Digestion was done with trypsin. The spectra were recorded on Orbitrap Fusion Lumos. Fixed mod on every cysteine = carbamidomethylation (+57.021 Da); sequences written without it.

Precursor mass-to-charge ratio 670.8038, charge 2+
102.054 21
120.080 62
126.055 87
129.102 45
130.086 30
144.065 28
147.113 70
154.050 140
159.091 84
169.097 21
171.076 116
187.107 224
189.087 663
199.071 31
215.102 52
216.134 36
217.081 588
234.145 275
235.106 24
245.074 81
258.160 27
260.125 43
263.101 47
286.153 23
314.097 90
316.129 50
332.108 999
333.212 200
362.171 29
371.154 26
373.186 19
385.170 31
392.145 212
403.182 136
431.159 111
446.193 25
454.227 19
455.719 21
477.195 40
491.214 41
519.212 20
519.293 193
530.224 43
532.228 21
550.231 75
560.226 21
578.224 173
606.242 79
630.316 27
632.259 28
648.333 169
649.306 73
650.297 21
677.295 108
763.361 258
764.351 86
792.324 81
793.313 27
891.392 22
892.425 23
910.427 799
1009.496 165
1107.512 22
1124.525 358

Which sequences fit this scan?
SEDVFDEWVSK
Est. probability: 0.99

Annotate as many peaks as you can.
- 332.11: b3
- 910.43: y7
- 189.09: a2
- 217.08: b2
- 1124.53: y9
- 234.15: y2
- 763.36: y6
- 187.11: internal VS
- 392.15: internal FDE
- 333.21: y3
- 519.29: y4
- 578.22: internal FDEW
- 648.33: y5
- 1009.50: y8
- 431.16: internal DEW
- 314.10: b3-H2O
- 159.09: immonium W
- 245.07: internal ED
- 147.11: y1
- 120.08: immonium F
- 215.10: internal DV
- 316.13: internal EW
- 263.10: internal FD
- 129.10: y1-H2O
- 530.22: internal DEWV
- 491.21: internal EDVF
- 477.20: internal DVFD
- 216.13: y2-H2O
- 199.07: b2-H2O
- 130.09: y1-NH3
- 362.17: internal DVF
- 258.16: internal WV-CO
- 235.11: internal FD-CO
- 286.15: internal WV
- 892.43: y7-H2O
- 169.10: internal VS-H2O
- 455.72: y7²⁺
- 102.05: immonium E
- 373.19: internal WVS

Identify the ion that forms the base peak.
What appears at m/z 332.108 is b3, namely the first 3 residues (SED), charge 1+.

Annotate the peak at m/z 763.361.
m/z 763.361 is identified as y6, representing the last 6 residues (DEWVSK), charge 1+.